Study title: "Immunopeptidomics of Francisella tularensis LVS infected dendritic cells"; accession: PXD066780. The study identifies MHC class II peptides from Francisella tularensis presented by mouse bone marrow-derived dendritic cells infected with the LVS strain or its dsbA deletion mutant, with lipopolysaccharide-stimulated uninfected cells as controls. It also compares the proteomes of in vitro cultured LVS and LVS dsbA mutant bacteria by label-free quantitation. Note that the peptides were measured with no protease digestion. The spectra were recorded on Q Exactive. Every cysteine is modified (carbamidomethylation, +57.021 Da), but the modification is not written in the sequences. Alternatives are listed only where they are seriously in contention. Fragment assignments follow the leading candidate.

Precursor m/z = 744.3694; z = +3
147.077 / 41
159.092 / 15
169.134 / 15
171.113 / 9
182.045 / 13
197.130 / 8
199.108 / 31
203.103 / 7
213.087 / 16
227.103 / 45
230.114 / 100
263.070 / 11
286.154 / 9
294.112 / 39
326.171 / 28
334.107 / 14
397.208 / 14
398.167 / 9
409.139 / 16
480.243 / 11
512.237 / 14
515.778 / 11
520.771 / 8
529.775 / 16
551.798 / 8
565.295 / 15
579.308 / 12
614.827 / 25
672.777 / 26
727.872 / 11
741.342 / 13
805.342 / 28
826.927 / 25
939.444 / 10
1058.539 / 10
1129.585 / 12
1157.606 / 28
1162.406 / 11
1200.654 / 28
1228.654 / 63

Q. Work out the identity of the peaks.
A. y1 = 147.077 | immonium W = 159.092 | a2 = 169.134 | int(VA) = 171.113 | b2 = 197.130 | int(PT) = 199.108 | int(PE) = 227.103 | y2-CH4SO = 230.114 | int(DM[Oxidation]) = 263.070 | int(WV) = 286.154 | y2 = 294.112 | int(PEV) = 326.171 | int(ADM[Oxidation]) = 334.107 | int(PEVA) = 397.208 | y3 = 409.139 | int(PEVAD) = 512.237 | b8-H2O 2+ = 520.771 | b8 2+ = 529.775 | b9 2+ = 579.308 | b10 2+ = 614.827 | y7-CH4SO = 741.342 | y7 = 805.342 | b14 2+ = 826.927 | y9-CH4SO = 939.444 | b8 = 1058.539 | b9 = 1157.606 | a10 = 1200.654 | b10 = 1228.654

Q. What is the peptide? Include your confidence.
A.
* VPRKFDEWVAPTPEVADM[Oxidation]Q [secure, 99%]